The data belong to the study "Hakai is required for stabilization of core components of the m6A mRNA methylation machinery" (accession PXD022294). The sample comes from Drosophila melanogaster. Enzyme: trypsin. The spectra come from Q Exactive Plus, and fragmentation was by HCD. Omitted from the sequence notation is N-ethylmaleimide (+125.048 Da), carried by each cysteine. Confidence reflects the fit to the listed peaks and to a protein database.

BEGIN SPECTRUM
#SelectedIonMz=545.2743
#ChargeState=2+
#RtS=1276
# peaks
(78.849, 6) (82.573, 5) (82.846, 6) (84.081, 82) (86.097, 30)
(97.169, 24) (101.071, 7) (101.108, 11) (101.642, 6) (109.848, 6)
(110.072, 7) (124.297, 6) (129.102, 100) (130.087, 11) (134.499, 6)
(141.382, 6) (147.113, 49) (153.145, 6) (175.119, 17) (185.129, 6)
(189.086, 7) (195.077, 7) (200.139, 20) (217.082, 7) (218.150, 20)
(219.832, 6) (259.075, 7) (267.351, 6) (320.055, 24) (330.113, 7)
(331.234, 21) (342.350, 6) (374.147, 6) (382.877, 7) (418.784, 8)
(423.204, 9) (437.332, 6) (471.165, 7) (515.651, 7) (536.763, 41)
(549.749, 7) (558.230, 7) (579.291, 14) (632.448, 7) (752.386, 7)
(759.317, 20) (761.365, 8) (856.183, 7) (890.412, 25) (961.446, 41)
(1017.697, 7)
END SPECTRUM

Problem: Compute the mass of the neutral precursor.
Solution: Mass (neutral) 1088.534 Da, computed as (m/z − 1.00728) × 2.

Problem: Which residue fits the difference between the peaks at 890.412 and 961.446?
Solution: The peaks are 71.034 apart, matching alanine (A) with residue mass 71.037.

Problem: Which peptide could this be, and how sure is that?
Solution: KAEEDADLAK
ID confidence: secure
Could also be: none close

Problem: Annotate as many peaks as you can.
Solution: y(1)-H2O 129.102, imm. K-NH3 84.081, y(1) 147.113, prec-NH3++ 536.763, y(9) 961.446, imm. L/I 86.097, y(8) 890.412, y(3) 331.234, b(7) 759.317, b(2) 200.139, y(2) 218.150, a(1) 101.108, y(1)-NH3 130.087, y(7) 761.365

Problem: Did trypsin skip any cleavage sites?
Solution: 1 (after K1).

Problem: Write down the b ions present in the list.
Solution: b2 and b7.

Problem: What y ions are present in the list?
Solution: y1, y2, y3, y7, y8 and y9.